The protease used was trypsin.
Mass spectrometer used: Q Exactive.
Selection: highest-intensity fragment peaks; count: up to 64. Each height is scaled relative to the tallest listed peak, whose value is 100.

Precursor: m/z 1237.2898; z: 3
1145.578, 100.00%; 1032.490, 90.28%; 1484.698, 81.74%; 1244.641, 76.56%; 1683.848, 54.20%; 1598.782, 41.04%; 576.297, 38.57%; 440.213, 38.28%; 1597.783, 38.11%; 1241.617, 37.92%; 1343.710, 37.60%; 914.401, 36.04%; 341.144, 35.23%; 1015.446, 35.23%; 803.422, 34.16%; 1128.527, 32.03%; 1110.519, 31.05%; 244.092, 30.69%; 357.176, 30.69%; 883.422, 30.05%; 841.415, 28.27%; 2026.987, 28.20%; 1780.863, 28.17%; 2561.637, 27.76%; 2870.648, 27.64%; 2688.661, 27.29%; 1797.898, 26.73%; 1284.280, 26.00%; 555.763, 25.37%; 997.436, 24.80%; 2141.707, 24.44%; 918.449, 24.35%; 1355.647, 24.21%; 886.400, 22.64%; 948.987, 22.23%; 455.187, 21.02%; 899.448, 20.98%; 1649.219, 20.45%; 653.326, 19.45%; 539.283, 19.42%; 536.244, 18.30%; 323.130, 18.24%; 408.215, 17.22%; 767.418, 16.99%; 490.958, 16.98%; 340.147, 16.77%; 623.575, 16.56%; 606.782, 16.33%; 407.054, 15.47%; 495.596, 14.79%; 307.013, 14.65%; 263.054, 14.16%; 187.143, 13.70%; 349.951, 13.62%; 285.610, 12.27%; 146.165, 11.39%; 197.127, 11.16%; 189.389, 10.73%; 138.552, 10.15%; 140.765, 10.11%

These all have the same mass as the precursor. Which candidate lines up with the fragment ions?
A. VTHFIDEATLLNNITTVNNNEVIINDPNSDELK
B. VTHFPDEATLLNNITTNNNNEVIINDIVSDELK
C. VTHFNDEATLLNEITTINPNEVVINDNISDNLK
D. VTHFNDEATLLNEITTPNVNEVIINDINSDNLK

C fits best.

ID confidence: high
Interpreted peaks: int NE (244.092), int PNE (341.144), int LNE (357.176), int PNEV (440.213), int NPNE (455.187), int PNEVV (539.283), b10-H2O++ (555.763), y5 (576.297), y7 (803.422), a8 (886.400), y16++ (899.448), b8 (914.401), y8 (918.449), b9-H2O (997.436), b9 (1015.446), y9 (1032.490), b10-H2O (1110.519), b10 (1128.527), y10 (1145.578), b11 (1241.617), y11 (1244.641), y12 (1343.710), b12 (1355.647), b13 (1484.698), b14 (1597.783), b14 iso1 (1598.782), y15 (1683.848), y16-NH3 (1780.863), y16 (1797.898), b18 (2026.987)